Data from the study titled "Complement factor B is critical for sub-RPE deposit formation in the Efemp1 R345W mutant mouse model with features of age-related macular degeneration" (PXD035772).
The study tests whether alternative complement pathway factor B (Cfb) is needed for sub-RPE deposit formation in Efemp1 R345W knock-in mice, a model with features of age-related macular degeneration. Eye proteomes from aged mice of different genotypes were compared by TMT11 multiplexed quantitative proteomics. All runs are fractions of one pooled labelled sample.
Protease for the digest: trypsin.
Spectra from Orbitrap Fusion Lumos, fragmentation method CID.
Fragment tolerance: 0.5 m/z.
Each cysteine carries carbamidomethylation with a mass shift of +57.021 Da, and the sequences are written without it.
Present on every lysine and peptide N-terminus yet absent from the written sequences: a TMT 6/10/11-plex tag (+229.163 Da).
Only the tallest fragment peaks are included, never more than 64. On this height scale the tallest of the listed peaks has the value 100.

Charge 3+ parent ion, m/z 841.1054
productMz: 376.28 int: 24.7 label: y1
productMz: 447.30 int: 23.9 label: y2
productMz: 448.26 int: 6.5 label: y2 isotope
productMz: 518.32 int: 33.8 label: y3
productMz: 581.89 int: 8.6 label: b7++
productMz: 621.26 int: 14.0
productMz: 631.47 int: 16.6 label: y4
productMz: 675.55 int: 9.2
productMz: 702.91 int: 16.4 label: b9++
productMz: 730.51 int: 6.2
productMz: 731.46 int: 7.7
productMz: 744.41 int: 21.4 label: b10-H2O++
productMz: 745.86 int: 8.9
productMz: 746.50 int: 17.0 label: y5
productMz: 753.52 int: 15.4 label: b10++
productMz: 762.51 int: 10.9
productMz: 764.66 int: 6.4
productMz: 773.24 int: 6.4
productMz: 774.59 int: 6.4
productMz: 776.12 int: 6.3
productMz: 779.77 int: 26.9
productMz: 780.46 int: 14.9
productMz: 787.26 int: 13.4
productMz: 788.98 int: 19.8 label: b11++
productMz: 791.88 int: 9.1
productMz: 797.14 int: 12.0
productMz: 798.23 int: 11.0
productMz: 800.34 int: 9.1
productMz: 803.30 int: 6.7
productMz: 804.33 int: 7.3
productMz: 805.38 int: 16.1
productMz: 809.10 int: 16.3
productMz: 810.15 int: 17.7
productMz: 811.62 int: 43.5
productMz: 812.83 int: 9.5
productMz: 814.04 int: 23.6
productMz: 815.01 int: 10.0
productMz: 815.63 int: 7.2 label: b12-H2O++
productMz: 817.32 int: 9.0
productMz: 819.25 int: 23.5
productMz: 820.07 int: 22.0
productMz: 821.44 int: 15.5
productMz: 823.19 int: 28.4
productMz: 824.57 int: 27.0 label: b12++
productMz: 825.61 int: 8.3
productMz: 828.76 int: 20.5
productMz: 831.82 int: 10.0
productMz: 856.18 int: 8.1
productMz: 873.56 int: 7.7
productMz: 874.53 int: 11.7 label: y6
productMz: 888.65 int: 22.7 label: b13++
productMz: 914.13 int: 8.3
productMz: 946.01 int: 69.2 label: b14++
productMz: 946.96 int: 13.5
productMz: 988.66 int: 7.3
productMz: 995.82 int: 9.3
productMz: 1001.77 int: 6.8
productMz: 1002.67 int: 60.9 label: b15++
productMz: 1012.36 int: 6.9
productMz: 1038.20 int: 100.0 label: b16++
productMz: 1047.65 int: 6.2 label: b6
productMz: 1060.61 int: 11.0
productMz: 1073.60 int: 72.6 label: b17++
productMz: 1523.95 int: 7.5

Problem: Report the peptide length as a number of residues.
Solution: 18 residues in total.

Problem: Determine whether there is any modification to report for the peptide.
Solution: Yes, this peptide carries oxidation on M4.

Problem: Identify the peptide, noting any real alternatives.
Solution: HELM(ox)QYDLETAAQDLAAK
Reliability: 99%

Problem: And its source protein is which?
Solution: Sorting nexin-4 (Snx4, Q91YJ2), residues 321 to 338; number of other genes with the same peptide: 1.

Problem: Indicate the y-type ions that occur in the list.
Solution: y1, y2, y3, y4, y5 and y6.

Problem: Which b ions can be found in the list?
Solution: b6, b7, b9, b10, b11, b12, b13, b14, b15, b16 and b17.

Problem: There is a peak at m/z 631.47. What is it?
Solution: At m/z 631.47 the ion is y4, which denotes the last 4 residues (LAAK), charge 1+.